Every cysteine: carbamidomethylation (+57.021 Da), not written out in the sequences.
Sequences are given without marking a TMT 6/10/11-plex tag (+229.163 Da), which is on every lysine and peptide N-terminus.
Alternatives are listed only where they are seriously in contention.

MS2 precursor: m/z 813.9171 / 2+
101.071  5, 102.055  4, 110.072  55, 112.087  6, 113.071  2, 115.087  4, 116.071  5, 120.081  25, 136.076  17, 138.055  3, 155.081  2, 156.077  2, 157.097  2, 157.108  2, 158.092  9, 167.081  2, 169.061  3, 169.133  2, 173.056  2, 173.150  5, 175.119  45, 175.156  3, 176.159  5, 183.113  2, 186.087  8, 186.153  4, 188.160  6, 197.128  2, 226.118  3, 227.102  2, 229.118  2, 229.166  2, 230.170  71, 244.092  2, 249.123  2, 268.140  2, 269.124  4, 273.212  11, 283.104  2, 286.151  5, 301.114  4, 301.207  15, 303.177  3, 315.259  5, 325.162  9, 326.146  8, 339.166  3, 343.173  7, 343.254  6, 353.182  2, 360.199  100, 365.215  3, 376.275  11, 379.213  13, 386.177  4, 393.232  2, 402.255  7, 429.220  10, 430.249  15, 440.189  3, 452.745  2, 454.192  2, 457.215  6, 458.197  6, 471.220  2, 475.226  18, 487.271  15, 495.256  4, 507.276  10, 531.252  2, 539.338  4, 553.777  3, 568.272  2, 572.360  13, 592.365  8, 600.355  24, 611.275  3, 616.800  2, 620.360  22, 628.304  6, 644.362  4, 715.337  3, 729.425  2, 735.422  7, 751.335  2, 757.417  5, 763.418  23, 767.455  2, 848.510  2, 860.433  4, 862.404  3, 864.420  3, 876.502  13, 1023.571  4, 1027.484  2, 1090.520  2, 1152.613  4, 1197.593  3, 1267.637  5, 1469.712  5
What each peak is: 175.119 [y_1] | 303.177 [y_2] | 360.199 [y_3] | 475.226 [y_4] | 751.335 [y_6] | 864.420 [y_7] | 1027.484 [y_8] | 1197.593 [y_10] | 301.207 [b_1] | 430.249 [b_2] | 487.271 [b_3] | 600.355 [b_4] | 763.418 [b_5] | 876.502 [b_6] | 1023.571 [b_7] | 1152.613 [b_8] | 1267.637 [b_9] | 157.108 [y_1-H2O] | 158.092 [y_1-NH3] | 286.151 [y_2-NH3] | 343.173 [y_3-NH3] | 457.215 [y_4-H2O] | 458.197 [y_4-NH3] | 273.212 [a_1] | 402.255 [a_2] | 572.360 [a_4] | 735.422 [a_5] | 848.510 [a_6] | 173.056 [int(N[+0.9840]G)] | 186.087 [int(GQ)] | 301.114 [int(N[+0.9840]GQ)] | 101.071 [imm. Q] | 102.055 [imm. E] | 112.087 [imm. R-NH3] | 120.081 [imm. F] | 136.076 [imm. Y] | 230.170 [tag ion]
Rank 1: AEGLYLFEN[+0.9840]GQR
Estimated confidence: 99%
Molecular formula: C70[13C]4H112N17[15N]O23
Bonds covered: 11 of 11
Organism: Homo sapiens
Observed mass: 1625.820 Da

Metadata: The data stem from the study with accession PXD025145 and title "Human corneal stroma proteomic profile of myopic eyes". Organism: Homo sapiens. Conditions of this sample: run type: fraction series; material: corneal stroma tissue (surgical lenticule); clinical group: myopia; tmt channels: low myopia (3 pools) and high myopia (3 pools); fraction: fraction 5. The sample was digested using trypsin. Run on Q Exactive, fragmented with HCD.